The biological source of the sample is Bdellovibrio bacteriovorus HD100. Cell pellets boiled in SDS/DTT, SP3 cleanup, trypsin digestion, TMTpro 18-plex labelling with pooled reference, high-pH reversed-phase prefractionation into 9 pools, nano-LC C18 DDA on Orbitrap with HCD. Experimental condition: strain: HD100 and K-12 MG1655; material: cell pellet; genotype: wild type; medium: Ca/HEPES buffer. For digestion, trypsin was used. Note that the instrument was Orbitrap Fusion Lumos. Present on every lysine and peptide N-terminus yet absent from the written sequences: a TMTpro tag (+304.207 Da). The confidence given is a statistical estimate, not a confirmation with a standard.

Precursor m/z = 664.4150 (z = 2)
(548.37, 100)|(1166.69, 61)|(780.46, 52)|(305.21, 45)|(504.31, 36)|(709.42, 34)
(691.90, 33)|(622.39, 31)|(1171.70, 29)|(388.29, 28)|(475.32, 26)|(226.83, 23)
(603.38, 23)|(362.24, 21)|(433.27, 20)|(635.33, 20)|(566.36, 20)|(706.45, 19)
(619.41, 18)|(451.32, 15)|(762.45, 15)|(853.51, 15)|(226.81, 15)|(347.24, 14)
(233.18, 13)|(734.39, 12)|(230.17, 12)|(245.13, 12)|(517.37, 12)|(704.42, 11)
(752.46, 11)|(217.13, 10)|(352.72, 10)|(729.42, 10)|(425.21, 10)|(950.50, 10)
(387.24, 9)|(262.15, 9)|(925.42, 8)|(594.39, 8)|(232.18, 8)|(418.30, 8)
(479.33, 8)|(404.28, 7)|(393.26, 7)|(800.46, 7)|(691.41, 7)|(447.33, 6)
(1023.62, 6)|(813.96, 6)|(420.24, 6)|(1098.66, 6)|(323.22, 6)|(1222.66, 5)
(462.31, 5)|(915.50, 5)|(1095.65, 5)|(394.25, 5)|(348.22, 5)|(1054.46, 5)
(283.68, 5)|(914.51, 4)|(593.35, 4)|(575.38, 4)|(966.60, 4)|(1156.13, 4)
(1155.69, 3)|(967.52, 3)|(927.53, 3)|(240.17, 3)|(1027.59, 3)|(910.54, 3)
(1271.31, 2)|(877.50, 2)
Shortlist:
* GLFSAPK, very strong, 99%
Modified residues: only the fixed ones
Chemical formula: C50[13C]14H104N10[15N]4O15
Mass error: -0.2 ppm
Share of listed intensity explained: 41%
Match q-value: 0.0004
Species: Bdellovibrio bacteriovorus
Observed mass: 1326.815 Da
Order not fixed by the main ion series: none
Interpreted peaks:
451.32 → y(1)
548.37 → y(2)
619.41 → y(3)
706.45 → y(4)
853.51 → y(5)
966.60 → y(6)
362.24 → b(1)
475.32 → b(2)
622.39 → b(3)
709.42 → b(4)
780.46 → b(5)
877.50 → b(6)
691.41 → b(4)-H2O
762.45 → b(5)-H2O
447.33 → a(2)
594.39 → a(3)
752.46 → a(5)
305.21 → tag ion